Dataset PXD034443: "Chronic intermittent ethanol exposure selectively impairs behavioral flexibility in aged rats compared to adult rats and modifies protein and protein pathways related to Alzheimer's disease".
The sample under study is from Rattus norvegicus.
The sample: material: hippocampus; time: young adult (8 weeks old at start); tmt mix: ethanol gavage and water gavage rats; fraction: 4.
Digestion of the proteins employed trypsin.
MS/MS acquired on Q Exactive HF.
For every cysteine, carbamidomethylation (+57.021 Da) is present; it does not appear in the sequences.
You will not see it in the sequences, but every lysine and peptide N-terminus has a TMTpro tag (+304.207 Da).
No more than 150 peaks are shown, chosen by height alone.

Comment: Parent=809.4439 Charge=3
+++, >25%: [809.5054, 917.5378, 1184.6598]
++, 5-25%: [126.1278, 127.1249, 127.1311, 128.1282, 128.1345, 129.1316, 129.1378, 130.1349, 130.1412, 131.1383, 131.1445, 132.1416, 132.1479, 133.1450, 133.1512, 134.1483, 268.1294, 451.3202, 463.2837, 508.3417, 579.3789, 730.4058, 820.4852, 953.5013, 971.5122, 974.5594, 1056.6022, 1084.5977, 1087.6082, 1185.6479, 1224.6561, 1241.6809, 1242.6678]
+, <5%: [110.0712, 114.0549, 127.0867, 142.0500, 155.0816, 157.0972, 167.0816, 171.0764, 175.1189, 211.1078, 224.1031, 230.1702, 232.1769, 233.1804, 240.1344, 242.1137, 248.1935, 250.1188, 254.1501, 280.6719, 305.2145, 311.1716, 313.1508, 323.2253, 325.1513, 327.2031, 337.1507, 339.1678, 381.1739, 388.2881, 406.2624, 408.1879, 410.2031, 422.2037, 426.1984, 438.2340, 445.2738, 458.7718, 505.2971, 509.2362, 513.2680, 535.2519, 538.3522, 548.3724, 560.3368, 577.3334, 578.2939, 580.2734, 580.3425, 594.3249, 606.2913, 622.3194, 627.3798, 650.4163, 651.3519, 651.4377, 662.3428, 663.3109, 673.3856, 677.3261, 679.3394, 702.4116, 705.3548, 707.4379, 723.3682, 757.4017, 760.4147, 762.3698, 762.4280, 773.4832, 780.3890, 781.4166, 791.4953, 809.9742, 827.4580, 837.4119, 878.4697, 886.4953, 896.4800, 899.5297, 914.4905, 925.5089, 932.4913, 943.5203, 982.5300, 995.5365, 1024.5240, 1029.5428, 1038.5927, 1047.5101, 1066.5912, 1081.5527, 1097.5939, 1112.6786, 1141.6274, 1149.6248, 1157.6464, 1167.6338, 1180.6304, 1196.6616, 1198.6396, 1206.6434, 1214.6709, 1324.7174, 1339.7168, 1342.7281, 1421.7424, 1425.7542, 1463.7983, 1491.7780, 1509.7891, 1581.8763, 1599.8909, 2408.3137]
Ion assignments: [(126.1278, "reporter"), (127.0867, "int(GP-CO)"), (127.1249, "reporter"), (127.1311, "reporter"), (128.1282, "reporter"), (128.1345, "reporter"), (129.1316, "reporter"), (129.1378, "reporter"), (130.1349, "reporter"), (130.1412, "reporter"), (131.1383, "reporter"), (131.1445, "reporter"), (132.1416, "reporter"), (132.1479, "reporter"), (133.1450, "reporter"), (133.1512, "reporter"), (134.1483, "reporter"), (155.0816, "int(GP)"), (171.0764, "int(P[+15.9949]G)"), (211.1078, "int(PP[+15.9949])"), (224.1031, "int(GPS-H2O)"), (242.1137, "int(GPS)"), (268.1294, "int(GPP[+15.9949])"), (305.2145, "whole tag"), (313.1508, "int(P[+15.9949]GAA)"), (325.1513, "int(GPP[+15.9949]G)"), (339.1678, "int(PP[+15.9949]GA)"), (381.1739, "int(P[+15.9949]GPP[+15.9949])"), (406.2624, "b1"), (410.2031, "int(PP[+15.9949]GAA)"), (445.2738, "b2-H2O"), (451.3202, "y1"), (463.2837, "b2"), (508.3417, "y2"), (509.2362, "int(PP[+15.9949]GPSG)"), (513.2680, "int(PSGITG)"), (535.2519, "int(PP[+15.9949]GPP[+15.9949]G)"), (560.3368, "b3"), (579.3789, "y3"), (650.4163, "y4"), (673.3856, "b4"), (702.4116, "a5"), (707.4379, "y5"), (730.4058, "b5"), (820.4852, "y6"), (827.4580, "b6"), (886.4953, "a7"), (896.4800, "b7-H2O"), (914.4905, "b7"), (917.5378, "y7"), (943.5203, "a8"), (953.5013, "b8-H2O"), (971.5122, "b8"), (974.5594, "y8"), (982.5300, "y19²⁺"), (1056.6022, "a9"), (1066.5912, "b9-H2O"), (1084.5977, "b9"), (1087.6082, "y9"), (1157.6464, "a10"), (1167.6338, "b10-H2O"), (1184.6598, "y10"), (1185.6479, "b10"), (1214.6709, "a11"), (1224.6561, "b11-H2O"), (1241.6809, "y11"), (1242.6678, "b11"), (1324.7174, "y12-H2O"), (1339.7168, "b12"), (1342.7281, "y12"), (1491.7780, "b14-H2O"), (1509.7891, "b14")]
Putative IDs: {"TGPP[+15.9949]GPSGITGPP[+15.9949]GPP[+15.9949]GAAGK": "90%"}
PTMs: oxidation on P4, oxidation on P13 and oxidation on P16
Formula: C94[13C]14H174N24[15N]4O34
Theoretical neutral mass: 2425.3098 Da
Share of listed intensity explained: 73%
Source protein: Collagen alpha-2(I) chain (Col1a2, P02466)
Protein positions: 801-821
Residues the ladder does not order: none